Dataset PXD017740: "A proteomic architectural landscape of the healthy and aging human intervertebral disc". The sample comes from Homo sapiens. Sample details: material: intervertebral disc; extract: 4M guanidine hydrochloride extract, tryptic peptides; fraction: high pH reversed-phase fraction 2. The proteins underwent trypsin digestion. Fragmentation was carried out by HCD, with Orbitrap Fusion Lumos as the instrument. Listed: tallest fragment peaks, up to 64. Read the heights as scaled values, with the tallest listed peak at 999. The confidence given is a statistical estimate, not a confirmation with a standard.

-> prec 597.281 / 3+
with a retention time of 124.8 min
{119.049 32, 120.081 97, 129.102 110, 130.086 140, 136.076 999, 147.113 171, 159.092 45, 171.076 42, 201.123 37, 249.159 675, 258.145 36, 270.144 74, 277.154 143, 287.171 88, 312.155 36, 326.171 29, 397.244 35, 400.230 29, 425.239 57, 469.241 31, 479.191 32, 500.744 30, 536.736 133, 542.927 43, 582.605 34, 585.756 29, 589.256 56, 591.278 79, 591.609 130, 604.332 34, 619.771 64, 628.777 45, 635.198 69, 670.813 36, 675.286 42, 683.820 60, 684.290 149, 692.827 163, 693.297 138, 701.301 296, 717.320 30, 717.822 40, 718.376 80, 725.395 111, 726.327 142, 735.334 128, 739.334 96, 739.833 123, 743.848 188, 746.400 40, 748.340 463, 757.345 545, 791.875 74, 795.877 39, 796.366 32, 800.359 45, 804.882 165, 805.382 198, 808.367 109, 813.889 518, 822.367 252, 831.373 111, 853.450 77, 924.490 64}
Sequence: YLETLWLDNTNLEK with a calcium ion in place of two protons (+37.947 Da); the site is not settled
Posterior probability: 90%
Protein's organism: Homo sapiens
What each peak is:
{119.049 32 = unassigned, 120.081 97 = unassigned, 129.102 110 = y1-H2O, 130.086 140 = y1-NH3, 136.076 999 = Y immonium, 147.113 171 = y1, 159.092 45 = W immonium, 171.076 42 = unassigned, 201.123 37 = unassigned, 249.159 675 = a2, 258.145 36 = y2-H2O, 270.144 74 = unassigned, 277.154 143 = b2, 287.171 88 = unassigned, 312.155 36 = unassigned, 326.171 29 = unassigned, 397.244 35 = unassigned, 400.230 29 = unassigned, 425.239 57 = unassigned, 469.241 31 = unassigned, 479.191 32 = unassigned, 500.744 30 = unassigned, 536.736 133 = unassigned, 542.927 43 = y13+++, 582.605 34 = unassigned, 585.756 29 = y9++, 589.256 56 = unassigned, 591.278 79 = precursor-H2O+++, 591.609 130 = precursor-NH3+++, 604.332 34 = y5, 619.771 64 = unassigned, 628.777 45 = unassigned, 635.198 69 = unassigned, 670.813 36 = unassigned, 675.286 42 = unassigned, 683.820 60 = y11-H2O++, 684.290 149 = unassigned, 692.827 163 = y11++, 693.297 138 = unassigned, 701.301 296 = unassigned, 717.320 30 = unassigned, 717.822 40 = unassigned, 718.376 80 = y6, 725.395 111 = unassigned, 726.327 142 = unassigned, 735.334 128 = unassigned, 739.334 96 = unassigned, 739.833 123 = unassigned, 743.848 188 = unassigned, 746.400 40 = unassigned, 748.340 463 = y12-H2O++, 757.345 545 = y12++, 791.875 74 = unassigned, 795.877 39 = unassigned, 796.366 32 = unassigned, 800.359 45 = unassigned, 804.882 165 = y13-H2O++, 805.382 198 = y13-NH3++, 808.367 109 = unassigned, 813.889 518 = y13++, 822.367 252 = unassigned, 831.373 111 = unassigned, 853.450 77 = unassigned, 924.490 64 = unassigned}